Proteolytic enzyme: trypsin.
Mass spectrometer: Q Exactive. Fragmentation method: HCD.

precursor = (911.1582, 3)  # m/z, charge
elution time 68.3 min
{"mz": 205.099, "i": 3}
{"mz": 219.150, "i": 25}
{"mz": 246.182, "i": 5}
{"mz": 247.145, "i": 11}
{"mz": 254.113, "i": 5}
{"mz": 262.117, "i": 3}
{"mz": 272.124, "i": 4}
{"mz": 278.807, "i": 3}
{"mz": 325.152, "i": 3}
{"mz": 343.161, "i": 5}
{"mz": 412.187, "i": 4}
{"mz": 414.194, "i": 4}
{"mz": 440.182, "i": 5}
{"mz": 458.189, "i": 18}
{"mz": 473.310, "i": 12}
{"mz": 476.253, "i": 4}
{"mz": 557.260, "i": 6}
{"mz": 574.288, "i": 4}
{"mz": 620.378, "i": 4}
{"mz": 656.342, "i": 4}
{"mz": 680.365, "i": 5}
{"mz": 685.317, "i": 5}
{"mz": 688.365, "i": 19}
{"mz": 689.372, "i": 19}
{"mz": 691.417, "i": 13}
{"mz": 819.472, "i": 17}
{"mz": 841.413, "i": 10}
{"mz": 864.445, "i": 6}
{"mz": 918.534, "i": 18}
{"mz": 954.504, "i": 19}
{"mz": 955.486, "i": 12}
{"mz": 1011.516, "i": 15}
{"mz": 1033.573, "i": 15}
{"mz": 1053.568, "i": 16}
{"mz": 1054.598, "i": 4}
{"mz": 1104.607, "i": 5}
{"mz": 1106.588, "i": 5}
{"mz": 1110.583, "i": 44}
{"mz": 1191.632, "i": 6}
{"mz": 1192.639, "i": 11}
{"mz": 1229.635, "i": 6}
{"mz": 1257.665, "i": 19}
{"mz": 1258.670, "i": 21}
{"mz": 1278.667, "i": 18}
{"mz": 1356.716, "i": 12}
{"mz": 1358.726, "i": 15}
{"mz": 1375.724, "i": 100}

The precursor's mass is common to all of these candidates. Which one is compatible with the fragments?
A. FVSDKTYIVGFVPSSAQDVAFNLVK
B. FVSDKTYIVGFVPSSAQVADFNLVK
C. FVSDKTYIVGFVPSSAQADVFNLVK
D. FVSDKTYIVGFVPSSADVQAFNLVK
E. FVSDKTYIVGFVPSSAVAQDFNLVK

It is D, FVSDKTYIVGFVPSSADVQAFNLVK. Looking at matched b and y ions, we get 17 for A, 16 for B, 16 for C, 19 for D and 16 for E.

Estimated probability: 0.99
Fragment ions: 1375.72 (y13); 1110.58 (b10); 219.15 (a2); 1258.67 (b11 iso1); 688.37 (y13^2); 954.50 (b8); 1257.67 (b11); 918.53 (y8); 1278.67 (y12); 458.19 (int. PSSAD); 819.47 (y7); 1053.57 (b9); 1033.57 (y9); 691.42 (y6); 1356.72 (b12); 473.31 (y4); 247.15 (b2); 841.41 (b7); 1191.63 (y11); 557.26 (int. PSSADV); 254.11 (int. PSS-H2O); 246.18 (y2); 343.16 (int. DVQ); 1104.61 (y10); 272.12 (int. PSS); 620.38 (y5); 205.10 (int. GF); 262.12 (int. FN)